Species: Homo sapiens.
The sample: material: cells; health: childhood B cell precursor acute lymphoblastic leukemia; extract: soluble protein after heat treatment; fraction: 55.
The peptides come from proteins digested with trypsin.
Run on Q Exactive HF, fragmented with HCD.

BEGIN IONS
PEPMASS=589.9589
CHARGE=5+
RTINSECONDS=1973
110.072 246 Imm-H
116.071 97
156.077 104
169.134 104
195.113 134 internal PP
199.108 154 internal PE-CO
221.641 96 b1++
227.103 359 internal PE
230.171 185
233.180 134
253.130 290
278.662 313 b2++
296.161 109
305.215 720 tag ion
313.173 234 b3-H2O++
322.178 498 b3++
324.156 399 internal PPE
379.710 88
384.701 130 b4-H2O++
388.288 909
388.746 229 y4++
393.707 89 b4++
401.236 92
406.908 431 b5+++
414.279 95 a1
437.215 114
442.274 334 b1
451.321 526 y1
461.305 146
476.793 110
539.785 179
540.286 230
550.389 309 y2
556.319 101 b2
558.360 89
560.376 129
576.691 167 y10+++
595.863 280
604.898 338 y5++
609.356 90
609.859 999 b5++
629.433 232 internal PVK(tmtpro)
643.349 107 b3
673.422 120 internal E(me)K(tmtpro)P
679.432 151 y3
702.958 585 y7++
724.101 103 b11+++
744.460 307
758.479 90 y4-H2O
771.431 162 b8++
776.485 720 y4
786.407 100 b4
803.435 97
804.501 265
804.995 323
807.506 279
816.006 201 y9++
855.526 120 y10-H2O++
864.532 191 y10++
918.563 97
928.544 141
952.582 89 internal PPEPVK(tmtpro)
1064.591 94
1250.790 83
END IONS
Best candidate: (tmtpro)-HNSE(me)K(tmtpro)PPEPVK(tmtpro)PEVK(tmtpro)
Estimated confidence: probable, 90%
Mods: a TMTpro tag on the N-terminus, methylation on E4, a TMTpro tag on K5, a TMTpro tag on K11 and a TMTpro tag on K15
Calculated monoisotopic mass: 2944.7492 Da
Precursor error: +3.0 ppm
Matched intensity: 66%
Bond coverage: 12 of 14
Source protein: Cysteine and histidine-rich domain-containing protein 1 (CHORDC1, Q9UHD1)
Position in protein: 64-78
Taxon: Homo sapiens
Order taken from the database: P7-E8, P9-V10